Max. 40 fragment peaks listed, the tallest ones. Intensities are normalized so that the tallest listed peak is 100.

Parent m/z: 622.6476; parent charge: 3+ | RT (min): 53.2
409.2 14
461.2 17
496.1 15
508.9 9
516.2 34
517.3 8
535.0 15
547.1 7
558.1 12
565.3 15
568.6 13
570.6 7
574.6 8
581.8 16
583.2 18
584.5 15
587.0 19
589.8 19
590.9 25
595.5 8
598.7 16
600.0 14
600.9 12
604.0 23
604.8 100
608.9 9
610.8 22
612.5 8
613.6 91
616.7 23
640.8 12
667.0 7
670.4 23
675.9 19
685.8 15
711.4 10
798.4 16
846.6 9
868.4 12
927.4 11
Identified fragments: 409.2 y3 +PHR, 496.1 y4 +S, 583.2 y5 +S, 711.4 y6 +Q, 798.4 y7 +S, 927.4 y8 +E, 598.7 y11²⁺ +PTA, 675.9 y13²⁺ +PG, 516.2 b3 +(+229.16)-ASQ, 613.6 b4 +P, 670.4 b5 +G, 868.4 b7 +PT, 535.0 b9²⁺ +AE, 685.8 b12²⁺ +SQS, 846.6 b15²⁺ +SPH, 667.0 y13-H2O²⁺, 616.7 p-H2O³⁺, 517.3 b3 isotope
Match: (+229.16)-ASQPGPTAESQSSPHR
P(correct): 99%
Molecular formula: C74[13C]4H125N24[15N]O28; Bonds covered: 11 of 15; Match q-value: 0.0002; Source protein: Erythrocyte membrane protein band 4.1-like 2 (Epb41l2, A0A0G2K162); Protein positions: 46-61; Protein's organism: Rattus norvegicus; Measured neutral mass: 1864.921 Da; Order not shown by the fragments: A1-Q3, P6-T7, P14-H15

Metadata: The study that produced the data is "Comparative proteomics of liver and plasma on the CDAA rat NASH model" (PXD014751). The biological source of the sample is Rattus norvegicus. Protein cleavage by trypsin. MS instrument: Orbitrap Fusion Lumos | fragmentation: CID. Expect fragment mass errors of up to 0.5 m/z.